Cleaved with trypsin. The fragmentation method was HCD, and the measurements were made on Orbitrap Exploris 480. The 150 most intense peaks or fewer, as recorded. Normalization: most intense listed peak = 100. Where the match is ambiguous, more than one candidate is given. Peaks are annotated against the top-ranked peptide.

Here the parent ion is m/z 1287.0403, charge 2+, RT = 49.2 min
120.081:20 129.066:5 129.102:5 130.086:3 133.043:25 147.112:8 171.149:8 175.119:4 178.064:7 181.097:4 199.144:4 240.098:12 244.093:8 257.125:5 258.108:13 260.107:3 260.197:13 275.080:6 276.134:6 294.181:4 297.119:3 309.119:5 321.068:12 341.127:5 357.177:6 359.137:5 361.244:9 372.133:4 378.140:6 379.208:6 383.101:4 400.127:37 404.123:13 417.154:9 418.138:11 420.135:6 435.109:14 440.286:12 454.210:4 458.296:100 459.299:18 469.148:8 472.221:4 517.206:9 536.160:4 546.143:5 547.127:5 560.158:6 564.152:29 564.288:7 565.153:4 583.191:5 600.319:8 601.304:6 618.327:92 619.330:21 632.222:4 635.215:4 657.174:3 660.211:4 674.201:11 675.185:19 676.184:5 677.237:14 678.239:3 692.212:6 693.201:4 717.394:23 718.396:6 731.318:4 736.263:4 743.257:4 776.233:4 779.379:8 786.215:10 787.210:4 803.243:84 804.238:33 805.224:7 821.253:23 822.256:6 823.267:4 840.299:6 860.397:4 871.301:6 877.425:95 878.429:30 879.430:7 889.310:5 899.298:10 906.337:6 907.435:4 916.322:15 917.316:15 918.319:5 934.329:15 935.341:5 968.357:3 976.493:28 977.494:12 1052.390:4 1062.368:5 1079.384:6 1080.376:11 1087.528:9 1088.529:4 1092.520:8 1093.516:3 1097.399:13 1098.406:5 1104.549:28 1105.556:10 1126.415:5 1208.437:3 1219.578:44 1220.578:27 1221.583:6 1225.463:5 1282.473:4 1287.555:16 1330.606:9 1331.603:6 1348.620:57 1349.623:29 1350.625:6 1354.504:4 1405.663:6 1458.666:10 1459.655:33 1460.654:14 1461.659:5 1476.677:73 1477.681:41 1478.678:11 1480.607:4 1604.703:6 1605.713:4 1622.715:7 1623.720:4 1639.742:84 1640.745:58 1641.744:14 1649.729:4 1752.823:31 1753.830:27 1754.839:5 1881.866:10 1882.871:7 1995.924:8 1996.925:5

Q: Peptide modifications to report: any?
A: Reportable modification: yes; carbamidomethylation on C3, carbamidomethylation on C4, carbamidomethylation on C14 and carbamidomethylation on C16.

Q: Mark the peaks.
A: 458.30 is y4 | 877.43 is y7 | 618.33 is y5 | 1639.74 is y13 | 803.24 is b6-H2O | 1476.68 is y12 | 1640.75 is y13 isotope | 1348.62 is y11 | 1219.58 is y10 | 1477.68 is y12 isotope | 400.13 is b3-H2O | 1459.66 is y12-NH3 | 1752.82 is y14 | 878.43 is y7 isotope | 1349.62 is y11 isotope | 564.15 is internal C[Carbamidomethyl]C[Carbamidomethyl]NE | 976.49 is y8 | 1104.55 is y9 | 1753.83 is y14 isotope | 1220.58 is y10 isotope | 133.04 is Imm-C(cam) | 717.39 is y6 | 821.25 is b6 | 619.33 is y5 isotope | 675.19 is b5-NH3 | 459.30 is y4 isotope | 934.33 is b7 | 917.32 is b7-NH3 | 916.32 is b7-H2O | 435.11 is internal C[Carbamidomethyl]C[Carbamidomethyl]N | 1460.65 is y12-NH3 isotope | 1641.74 is y13 2nd isotope | 1097.40 is b8 | 404.12 is internal C[Carbamidomethyl]NE | 258.11 is b2 | 260.20 is y2 | 440.29 is y4-H2O | 240.10 is b2-H2O | 977.49 is y8 isotope | 321.07 is internal C[Carbamidomethyl]C[Carbamidomethyl] | 1478.68 is y12 2nd isotope | 1080.38 is b8-NH3 | 418.14 is b3 | 674.20 is b5-H2O | 1458.67 is y12-H2O | 1105.56 is y9 isotope | 1881.87 is y15 | 517.21 is internal C[Carbamidomethyl]NEL | 1087.53 is y9-NH3 | 1330.61 is y11-H2O | 361.24 is y3 | 244.09 is internal NE | 1995.92 is y16 | 147.11 is y1 | 600.32 is y5-H2O | 1882.87 is y15 isotope | 879.43 is y7 2nd isotope | 1622.72 is y13-NH3 | 1221.58 is y10 2nd isotope | 1079.38 is b8-H2O | 1350.63 is y11 2nd isotope | 1331.60 is y11-H2O isotope | 692.21 is b5 | 560.16 is b4-H2O | 906.34 is a7 | 718.40 is y6 isotope | 357.18 is internal NEL | 822.26 is b6 isotope | 275.08 is internal C[Carbamidomethyl]N | 601.30 is y5-NH3 | 420.14 is internal C[Carbamidomethyl]VC[Carbamidomethyl] | 1754.84 is y14 2nd isotope | 1461.66 is y12-NH3 2nd isotope | 676.18 is b5-NH3 isotope | 1996.93 is y16 isotope | 359.14 is internal C[Carbamidomethyl]PT | 129.10 is y1-H2O | 341.13 is internal C[Carbamidomethyl]PT-H2O | 935.34 is b7 isotope | 918.32 is b7-NH3 isotope | 1225.46 is b9 | 1098.41 is b8 isotope | 860.40 is y7-NH3 | 565.15 is internal C[Carbamidomethyl]C[Carbamidomethyl]NE isotope | 1354.50 is b10 | 472.22 is internal C[Carbamidomethyl]PTL | 1623.72 is y13-NH3 isotope | 1088.53 is y9-NH3 isotope | 1208.44 is b9-NH3 | 130.09 is y1-NH3 | 260.11 is internal VC[Carbamidomethyl]

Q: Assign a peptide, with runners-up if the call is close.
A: EQC[Carbamidomethyl]C[Carbamidomethyl]NELYQEDQVC[Carbamidomethyl]VC[Carbamidomethyl]PTLK (confidence 99%)

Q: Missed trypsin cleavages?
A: None present.